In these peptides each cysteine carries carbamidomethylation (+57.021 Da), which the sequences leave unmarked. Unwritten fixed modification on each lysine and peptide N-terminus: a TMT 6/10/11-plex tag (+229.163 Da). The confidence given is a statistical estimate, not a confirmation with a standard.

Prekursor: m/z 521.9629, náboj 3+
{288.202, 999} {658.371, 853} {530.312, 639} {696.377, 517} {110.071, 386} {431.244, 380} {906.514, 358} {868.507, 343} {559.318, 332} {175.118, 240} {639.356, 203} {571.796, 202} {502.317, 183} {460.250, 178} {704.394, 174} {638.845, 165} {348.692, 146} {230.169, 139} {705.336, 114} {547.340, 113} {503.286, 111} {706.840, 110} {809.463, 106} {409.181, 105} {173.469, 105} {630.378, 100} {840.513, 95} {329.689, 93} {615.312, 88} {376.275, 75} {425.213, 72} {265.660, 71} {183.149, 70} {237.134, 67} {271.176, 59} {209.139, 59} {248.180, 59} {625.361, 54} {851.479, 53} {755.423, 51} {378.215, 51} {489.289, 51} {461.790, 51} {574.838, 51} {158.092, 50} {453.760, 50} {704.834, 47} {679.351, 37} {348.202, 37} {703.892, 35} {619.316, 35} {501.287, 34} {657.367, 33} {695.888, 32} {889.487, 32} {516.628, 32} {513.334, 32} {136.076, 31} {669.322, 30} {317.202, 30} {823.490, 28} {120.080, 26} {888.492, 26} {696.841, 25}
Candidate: SGGVQPLHVGDLR [confident]
PTMs: only the fixed ones; Theoretical neutral mass: 1562.8732 Da; Bond coverage: 10 of 12; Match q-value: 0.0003; Protein match: Cleavage and polyadenylation specificity factor subunit 2 (CTHT_0017020, G0S2F2); Protein positions: 910-922; Organism: Chaetomium thermophilum; Measured neutral mass: 1562.867 Da; Order taken from the database: G10-D11
Fragment assignments: 110.071 -> imm H | 158.092 -> y1-NH3+ | 175.118 -> y1+ | 209.139 -> int(HV-CO) | 230.169 -> intact tag | 237.134 -> int(HV) | 271.176 -> y2-NH3+ | 288.202 -> y2+ | 317.202 -> b1+ | 348.202 -> int(PLH) | 348.692 -> y6++ | 409.181 -> int(HVGD) | 431.244 -> b3+ | 453.760 -> y8++ | 460.250 -> y4+ | 502.317 -> a4+ | 503.286 -> b8++ | 530.312 -> b4+ | 559.318 -> y5+ | 619.316 -> int(PLHVGD) | 630.378 -> a5+ | 638.845 -> b11++ | 658.371 -> b5+ | 679.351 -> y6-NH3+ | 696.377 -> y6+ | 755.423 -> b6+ | 809.463 -> y7+ | 840.513 -> a7+ | 851.479 -> b7-NH3+ | 868.507 -> b7+ | 889.487 -> y8-NH3+ | 906.514 -> y8+

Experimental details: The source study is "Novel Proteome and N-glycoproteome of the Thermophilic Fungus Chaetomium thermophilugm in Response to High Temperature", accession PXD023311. Sample from Thermochaetoides thermophila. Digestion was done with trypsin. Acquired on Q Exactive Plus with HCD.